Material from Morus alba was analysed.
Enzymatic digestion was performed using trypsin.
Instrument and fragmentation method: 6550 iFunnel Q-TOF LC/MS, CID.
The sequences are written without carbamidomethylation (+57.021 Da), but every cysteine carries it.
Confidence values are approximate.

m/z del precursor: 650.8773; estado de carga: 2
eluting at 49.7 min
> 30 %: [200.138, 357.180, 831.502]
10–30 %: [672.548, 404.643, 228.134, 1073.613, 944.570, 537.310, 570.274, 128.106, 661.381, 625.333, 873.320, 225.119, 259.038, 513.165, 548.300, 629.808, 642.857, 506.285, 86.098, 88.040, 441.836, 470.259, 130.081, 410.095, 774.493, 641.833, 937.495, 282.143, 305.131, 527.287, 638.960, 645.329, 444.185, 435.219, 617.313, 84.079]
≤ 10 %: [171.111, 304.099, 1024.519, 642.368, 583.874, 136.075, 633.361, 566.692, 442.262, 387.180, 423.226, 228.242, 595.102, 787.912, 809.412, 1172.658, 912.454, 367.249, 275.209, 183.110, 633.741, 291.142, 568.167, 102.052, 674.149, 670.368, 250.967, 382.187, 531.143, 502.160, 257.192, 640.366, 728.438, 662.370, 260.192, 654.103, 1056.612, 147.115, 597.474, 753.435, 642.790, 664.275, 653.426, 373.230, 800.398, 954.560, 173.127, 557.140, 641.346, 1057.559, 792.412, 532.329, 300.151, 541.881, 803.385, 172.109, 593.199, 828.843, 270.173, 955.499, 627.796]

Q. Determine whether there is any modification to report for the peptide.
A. No modifications to list.

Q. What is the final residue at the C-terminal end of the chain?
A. The residue is lysine (K).

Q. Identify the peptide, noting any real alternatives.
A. NIEIGIIGTDKK, almost certain

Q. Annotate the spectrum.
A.
147.115 → y1+ +K
275.209 → y2+ +K
548.300 → y5+ +GTD
661.381 → y6+ +I
831.502 → y8+ +GI
944.570 → y9+ +I
1073.613 → y10+ +E
537.310 → y10++
228.134 → b2+ +NI
357.180 → b3+ +E
470.259 → b4+ +I
527.287 → b5+ +G
640.366 → b6+ +I
1056.612 → y10-NH3+
200.138 → a2+
442.262 → a4+
642.368 → precursor-NH3++
86.098 → immonium L/I
88.040 → immonium D

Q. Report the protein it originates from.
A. Proteasome subunit alpha type (L484_009634, W9R4F2, Morus notabilis), residues 207 to 218.

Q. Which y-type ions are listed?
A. y1, y2, y5, y6, y8, y9 and y10.